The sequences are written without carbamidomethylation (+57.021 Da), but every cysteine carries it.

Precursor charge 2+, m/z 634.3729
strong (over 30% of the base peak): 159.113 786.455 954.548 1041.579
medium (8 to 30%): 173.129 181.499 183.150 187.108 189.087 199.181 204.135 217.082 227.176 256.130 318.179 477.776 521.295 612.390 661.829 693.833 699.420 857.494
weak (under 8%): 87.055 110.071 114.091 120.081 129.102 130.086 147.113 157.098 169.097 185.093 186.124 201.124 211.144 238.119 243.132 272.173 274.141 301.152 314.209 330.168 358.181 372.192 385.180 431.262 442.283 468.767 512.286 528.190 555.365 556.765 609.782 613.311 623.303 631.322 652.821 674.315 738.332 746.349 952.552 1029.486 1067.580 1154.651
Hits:
1. LLSPASSGLGLPR (0.99)
Calculated monoisotopic mass: 1266.7296 Da
Error: +1.3 ppm
Explained intensity: 42%
Backbone bonds with an ion: 10 of 12
Organism: Toxoplasma gondii
Residues whose order the peaks leave open: G10-L11, P12-R13
Peak labels:
y2	272.17
y4	442.28
y5	555.37
y6	612.39
y7	699.42
y8	786.46
y9	857.49
y10	954.55
y10^2	477.78
y11	1041.58
y11^2	521.30
y12	1154.65
b2	227.18
b3	314.21
y10-H2O^2	468.77
y11-H2O^2	512.29
a2	199.18
int SPA-H2O	238.12
int SPA	256.13

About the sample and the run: The specimen is from Toxoplasma gondii ME49. The sample: strain: ME49; extract: in-gel tryptic digest. Cleavage enzyme: trypsin. Which instrument? Orbitrap Eclipse.